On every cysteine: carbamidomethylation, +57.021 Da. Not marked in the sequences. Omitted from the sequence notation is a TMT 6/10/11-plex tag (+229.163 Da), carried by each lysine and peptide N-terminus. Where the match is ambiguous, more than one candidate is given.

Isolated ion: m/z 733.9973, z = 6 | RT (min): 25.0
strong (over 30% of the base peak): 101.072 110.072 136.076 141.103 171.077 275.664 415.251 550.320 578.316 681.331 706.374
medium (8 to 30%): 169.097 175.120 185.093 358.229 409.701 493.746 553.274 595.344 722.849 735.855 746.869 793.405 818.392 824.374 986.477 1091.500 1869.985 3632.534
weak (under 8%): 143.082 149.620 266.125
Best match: QGYQSTS[Phospho]PALS[Phospho]PTHQNSHYRPSPPHTS[Phospho]PAHQGASYR
Match probability: 30%
Other contenders: QGYQST[Phospho]S[Phospho]PALSPTHQNSHYRPSPPHTS[Phospho]PAHQGASYR, probability 10%; QGYQSTS[Phospho]PALS[Phospho]PTHQNSHYRPS[Phospho]PPHTSPAHQGASYR, probability 10%; QGYQST[Phospho]SPALS[Phospho]PTHQNSHYRPSPPHTS[Phospho]PAHQGASYR, probability 5%; another sequence or form, probability 45%
Observed mass: 4397.940 Da
Peak labels, assuming the first: {"578.32": "b3", "110.07": "imm H", "136.08": "imm Y", "415.25": "b2", "101.07": "imm Q", "706.37": "b4", "681.33": "y6", "141.10": "int PA-CO", "550.32": "a3", "553.27": "y5", "986.48": "y9", "493.75": "y9++", "409.70": "y7++", "169.10": "int PA", "793.41": "b5", "358.23": "b1", "818.39": "y7", "175.12": "y1", "185.09": "int PS", "266.13": "int HQ"}

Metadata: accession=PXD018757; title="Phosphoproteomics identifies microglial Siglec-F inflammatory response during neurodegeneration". The specimen is from Mus musculus. Experimental condition: method: TMT labelled, phosphopeptide enrichment, LC-MS/MS. The protease used was trypsin. Precursors were fragmented using HCD.